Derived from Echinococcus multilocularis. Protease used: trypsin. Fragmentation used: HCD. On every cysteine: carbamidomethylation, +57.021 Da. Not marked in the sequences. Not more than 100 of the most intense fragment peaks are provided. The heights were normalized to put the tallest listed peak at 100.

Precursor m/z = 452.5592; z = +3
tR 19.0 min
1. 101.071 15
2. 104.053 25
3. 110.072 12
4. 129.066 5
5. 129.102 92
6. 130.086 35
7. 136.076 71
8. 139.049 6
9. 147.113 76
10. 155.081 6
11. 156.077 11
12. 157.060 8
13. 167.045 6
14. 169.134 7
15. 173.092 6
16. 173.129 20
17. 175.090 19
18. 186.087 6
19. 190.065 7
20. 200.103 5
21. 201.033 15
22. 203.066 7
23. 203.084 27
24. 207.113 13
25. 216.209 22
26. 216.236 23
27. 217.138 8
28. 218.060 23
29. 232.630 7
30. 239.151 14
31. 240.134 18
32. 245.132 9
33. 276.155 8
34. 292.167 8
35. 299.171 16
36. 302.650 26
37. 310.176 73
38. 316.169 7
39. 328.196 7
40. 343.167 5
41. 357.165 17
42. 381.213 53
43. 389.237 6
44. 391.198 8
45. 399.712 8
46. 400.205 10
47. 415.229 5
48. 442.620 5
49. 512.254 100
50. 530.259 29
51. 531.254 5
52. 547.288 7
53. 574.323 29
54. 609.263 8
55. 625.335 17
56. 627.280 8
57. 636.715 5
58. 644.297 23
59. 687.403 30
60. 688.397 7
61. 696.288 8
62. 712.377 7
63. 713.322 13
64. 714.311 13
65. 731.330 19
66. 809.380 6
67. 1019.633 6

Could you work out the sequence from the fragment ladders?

The neutral mass of the precursor (m/z 452.5592, 3+) is 1354.656 Da.

Here is the y series, read from the C-terminus and starting from water plus a proton (19.018):
y1 147.113: +128.095 = K
y2 310.176: +163.063 = Y
y3 381.213: +71.037 = A
y4 512.254: +131.041 = M
y5 625.335: +113.081 = L/I
y6 712.377: +87.042 = S
From the last y ion to the intact peptide (MH+): 643.29 = a gap, not read here

Start at 1.007 (a proton) and follow the b series from the N-terminus:
b(n) 328.196: +327.189 = a gap, not read here
b(n) 415.229: +87.033 = S
b(n) 530.259: +115.030 = D
b(n) 644.297: +114.038 = N
b(n) 731.330: +87.033 = S

Result: [327.189 Da]SDNSLMAYK, incomplete where a mass is shown. Read L as L or I.

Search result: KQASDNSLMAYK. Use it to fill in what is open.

327.189 Da is KQA, whose residues add up to 327.191.
Total: 1354.655 Da calculated, 1354.656 Da from the precursor.

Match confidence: 99%
Peak assignments: 101.071 Imm-Q; 104.053 Imm-M; 129.102 y1-18; 130.086 y1-17; 136.076 Imm-Y; 147.113 y1; 175.090 internal MA-28; 200.103 internal QA; 203.066 internal SD; 203.084 internal MA; 217.138 internal LM-28; 239.151 b2-18; 240.134 b2-17; 245.132 internal LM; 292.167 y2-18; 310.176 y2; 316.169 internal LMA; 328.196 b3; 357.165 b7-18(2+); 381.213 y3; 415.229 b4; 512.254 y4; 530.259 b5; 625.335 y5; 627.280 b6-17; 644.297 b6; 712.377 y6; 713.322 b7-18; 714.311 b7-17; 731.330 b7; 809.380 y7-17